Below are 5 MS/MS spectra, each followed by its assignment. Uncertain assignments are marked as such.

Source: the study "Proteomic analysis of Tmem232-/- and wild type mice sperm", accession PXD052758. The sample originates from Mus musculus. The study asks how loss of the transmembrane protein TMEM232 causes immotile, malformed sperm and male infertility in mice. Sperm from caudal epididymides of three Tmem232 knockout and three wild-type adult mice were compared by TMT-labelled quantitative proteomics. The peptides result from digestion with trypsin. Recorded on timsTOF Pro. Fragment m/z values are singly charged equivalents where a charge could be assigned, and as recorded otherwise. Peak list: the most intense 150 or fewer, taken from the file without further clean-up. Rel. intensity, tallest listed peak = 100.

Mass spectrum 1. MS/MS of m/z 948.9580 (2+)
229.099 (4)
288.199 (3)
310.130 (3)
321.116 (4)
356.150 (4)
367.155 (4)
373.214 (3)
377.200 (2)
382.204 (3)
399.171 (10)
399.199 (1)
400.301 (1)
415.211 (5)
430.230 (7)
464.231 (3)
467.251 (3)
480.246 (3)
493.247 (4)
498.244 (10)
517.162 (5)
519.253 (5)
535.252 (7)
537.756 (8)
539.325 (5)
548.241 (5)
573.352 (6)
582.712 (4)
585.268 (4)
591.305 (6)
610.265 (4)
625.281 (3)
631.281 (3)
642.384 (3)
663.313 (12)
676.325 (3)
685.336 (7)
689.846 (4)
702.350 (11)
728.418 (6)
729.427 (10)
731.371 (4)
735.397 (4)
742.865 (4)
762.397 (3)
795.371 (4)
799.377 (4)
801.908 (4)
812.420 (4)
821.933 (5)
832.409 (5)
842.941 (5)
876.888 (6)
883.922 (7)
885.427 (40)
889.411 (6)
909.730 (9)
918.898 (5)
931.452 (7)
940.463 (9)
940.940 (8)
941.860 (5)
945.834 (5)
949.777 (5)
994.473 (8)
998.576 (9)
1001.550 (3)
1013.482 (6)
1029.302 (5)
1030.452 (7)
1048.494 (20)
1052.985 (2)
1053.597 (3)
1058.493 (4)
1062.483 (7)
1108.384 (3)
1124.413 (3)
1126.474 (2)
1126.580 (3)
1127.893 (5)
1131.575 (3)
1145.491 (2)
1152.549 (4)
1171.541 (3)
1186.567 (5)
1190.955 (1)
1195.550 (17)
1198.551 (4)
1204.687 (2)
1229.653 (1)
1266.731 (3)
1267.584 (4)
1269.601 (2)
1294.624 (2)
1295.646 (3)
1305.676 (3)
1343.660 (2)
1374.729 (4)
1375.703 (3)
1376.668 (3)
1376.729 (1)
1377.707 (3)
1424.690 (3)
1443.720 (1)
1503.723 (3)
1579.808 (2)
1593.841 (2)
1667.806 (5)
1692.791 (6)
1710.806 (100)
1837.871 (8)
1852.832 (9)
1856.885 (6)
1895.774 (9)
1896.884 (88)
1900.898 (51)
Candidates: none found

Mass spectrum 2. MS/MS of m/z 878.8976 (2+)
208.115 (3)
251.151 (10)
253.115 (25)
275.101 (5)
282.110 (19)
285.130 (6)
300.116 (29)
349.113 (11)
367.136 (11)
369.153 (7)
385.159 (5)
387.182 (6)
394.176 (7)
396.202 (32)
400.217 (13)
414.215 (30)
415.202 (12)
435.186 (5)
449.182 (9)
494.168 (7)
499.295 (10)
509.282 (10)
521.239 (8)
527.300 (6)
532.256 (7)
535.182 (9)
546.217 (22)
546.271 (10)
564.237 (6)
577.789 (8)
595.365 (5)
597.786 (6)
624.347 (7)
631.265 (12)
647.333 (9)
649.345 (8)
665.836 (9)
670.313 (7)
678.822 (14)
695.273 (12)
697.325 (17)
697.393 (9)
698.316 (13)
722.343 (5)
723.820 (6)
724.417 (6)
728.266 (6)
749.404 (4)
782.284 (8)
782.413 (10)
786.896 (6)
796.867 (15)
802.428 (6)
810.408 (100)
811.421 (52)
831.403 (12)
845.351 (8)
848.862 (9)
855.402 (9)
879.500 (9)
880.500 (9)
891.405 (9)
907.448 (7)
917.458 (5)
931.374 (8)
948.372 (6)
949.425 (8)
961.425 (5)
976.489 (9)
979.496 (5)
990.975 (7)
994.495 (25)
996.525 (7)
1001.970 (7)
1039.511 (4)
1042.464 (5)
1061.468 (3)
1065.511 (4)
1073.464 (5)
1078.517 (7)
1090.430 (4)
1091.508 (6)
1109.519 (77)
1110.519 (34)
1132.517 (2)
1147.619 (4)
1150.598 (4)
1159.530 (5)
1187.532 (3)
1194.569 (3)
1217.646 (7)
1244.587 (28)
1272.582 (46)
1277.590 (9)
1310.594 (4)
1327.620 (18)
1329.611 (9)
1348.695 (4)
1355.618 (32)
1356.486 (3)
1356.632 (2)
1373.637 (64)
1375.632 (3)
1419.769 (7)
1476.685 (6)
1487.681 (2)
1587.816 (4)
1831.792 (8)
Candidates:
- YLHPEGLPSDYTMSF | 99%
Bond coverage: 8 of 14; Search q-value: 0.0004; Cleavage: one end was not made by the enzyme
Labelled peaks:
810.408 → b7
1109.519 → b10
1373.637 → b12
1272.582 → b11
1110.519 → b10 13C
396.202 → b3-H2O
1355.618 → b12-H2O
414.215 → b3
300.116 → internal-PSD
1244.587 → a11
994.495 → b9
253.115 → y2
697.325 → b6
782.413 → a7
251.151 → internal-LH
976.489 → b9-H2O
1091.508 → b10-H2O
1042.464 → y9-H2O
1356.632 → b12-H2O 13C

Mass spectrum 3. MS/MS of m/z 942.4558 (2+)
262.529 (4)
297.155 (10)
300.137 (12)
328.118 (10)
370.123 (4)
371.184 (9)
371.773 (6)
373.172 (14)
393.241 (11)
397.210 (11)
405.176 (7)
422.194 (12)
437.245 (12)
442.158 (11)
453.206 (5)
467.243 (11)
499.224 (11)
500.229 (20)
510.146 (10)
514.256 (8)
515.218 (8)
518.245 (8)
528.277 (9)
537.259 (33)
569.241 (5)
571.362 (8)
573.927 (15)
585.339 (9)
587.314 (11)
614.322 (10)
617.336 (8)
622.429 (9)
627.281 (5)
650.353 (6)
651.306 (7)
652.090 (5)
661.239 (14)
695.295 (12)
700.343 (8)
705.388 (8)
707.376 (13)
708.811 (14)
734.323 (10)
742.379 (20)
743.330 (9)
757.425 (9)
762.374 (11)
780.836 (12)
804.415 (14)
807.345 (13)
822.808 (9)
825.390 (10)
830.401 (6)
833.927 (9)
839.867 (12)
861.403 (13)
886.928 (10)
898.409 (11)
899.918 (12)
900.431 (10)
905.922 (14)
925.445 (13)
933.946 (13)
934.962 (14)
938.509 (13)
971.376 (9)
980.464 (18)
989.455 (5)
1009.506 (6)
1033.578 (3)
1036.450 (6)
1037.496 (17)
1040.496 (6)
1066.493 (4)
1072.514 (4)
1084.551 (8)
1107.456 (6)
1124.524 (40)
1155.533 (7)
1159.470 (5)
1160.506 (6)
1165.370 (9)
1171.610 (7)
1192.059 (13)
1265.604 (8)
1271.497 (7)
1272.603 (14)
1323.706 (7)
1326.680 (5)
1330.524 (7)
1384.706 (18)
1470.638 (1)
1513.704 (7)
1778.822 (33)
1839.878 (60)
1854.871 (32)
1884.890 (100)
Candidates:
- LEQELFSGGN[Deamidated]TGINFEK | 85%
- something else | 15%
Bond coverage: 8 of 16; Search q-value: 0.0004
Labelled peaks:
1124.524 → y11
537.259 → y4
500.229 → b4
742.379 → b6-H2O
980.464 → y9
1037.496 → y10
707.376 → y6
933.946 → prec-NH3^2+
1513.704 → y14
1160.506 → b11-NH3
830.401 → b7-NH3
650.353 → y5
627.281 → y12-H2O^2+

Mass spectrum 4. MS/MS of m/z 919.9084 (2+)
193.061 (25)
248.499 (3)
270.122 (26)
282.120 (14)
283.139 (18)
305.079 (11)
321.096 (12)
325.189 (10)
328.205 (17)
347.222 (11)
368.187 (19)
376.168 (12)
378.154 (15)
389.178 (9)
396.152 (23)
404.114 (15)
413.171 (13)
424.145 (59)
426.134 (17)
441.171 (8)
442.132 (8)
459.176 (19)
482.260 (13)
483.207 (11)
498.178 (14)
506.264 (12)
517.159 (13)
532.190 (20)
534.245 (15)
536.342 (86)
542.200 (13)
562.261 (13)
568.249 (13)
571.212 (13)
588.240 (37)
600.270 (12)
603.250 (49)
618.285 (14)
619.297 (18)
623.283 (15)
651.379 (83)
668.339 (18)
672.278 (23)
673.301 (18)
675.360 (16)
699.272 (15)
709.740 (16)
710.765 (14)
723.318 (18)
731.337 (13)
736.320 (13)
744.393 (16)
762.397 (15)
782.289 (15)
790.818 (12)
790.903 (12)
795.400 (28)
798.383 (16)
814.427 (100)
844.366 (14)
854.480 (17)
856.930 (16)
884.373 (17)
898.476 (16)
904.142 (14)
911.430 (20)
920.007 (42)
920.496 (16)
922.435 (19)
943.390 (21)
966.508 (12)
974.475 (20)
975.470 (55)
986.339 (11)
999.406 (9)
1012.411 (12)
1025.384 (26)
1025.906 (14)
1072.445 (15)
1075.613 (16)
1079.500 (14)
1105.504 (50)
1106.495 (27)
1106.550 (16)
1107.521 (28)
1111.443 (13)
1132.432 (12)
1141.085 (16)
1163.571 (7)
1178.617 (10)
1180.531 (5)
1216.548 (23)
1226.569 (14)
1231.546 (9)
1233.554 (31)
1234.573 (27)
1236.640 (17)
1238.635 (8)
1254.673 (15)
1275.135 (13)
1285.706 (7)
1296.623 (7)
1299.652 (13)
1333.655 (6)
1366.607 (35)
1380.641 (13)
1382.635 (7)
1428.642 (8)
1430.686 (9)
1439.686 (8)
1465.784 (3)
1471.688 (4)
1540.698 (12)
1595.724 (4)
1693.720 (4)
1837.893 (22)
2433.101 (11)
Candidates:
- DQGGTFQMC[Carbamidomethyl]YN[Deamidated]YLIK | 98%
Bond coverage: 8 of 14; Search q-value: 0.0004
Labelled peaks:
814.427 → y6
536.342 → y4
651.379 → y5
1105.504 → y8
588.240 → b6-H2O
1233.554 → y9
1025.384 → b9
1216.548 → y9-NH3
974.475 → y7
459.176 → b5
1380.641 → y10
441.171 → b5-H2O
1595.724 → y13

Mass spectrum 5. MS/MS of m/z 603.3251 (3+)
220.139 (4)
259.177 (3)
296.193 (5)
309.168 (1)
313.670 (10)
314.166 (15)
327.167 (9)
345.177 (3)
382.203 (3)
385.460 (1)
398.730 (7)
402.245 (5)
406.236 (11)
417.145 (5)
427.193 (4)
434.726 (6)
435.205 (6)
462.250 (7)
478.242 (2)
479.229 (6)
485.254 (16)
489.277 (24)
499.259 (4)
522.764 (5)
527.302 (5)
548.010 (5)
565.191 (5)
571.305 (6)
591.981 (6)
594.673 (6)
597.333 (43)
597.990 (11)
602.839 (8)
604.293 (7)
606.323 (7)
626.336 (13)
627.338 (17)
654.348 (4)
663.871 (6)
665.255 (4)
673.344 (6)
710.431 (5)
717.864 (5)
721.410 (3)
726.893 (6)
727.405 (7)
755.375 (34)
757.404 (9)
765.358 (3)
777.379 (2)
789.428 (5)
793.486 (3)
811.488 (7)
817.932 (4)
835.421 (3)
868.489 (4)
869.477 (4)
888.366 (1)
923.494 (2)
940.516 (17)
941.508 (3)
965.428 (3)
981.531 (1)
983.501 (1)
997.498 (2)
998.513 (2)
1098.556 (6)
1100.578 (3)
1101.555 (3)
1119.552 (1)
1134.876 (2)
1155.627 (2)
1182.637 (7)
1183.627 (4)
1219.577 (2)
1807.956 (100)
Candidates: unidentified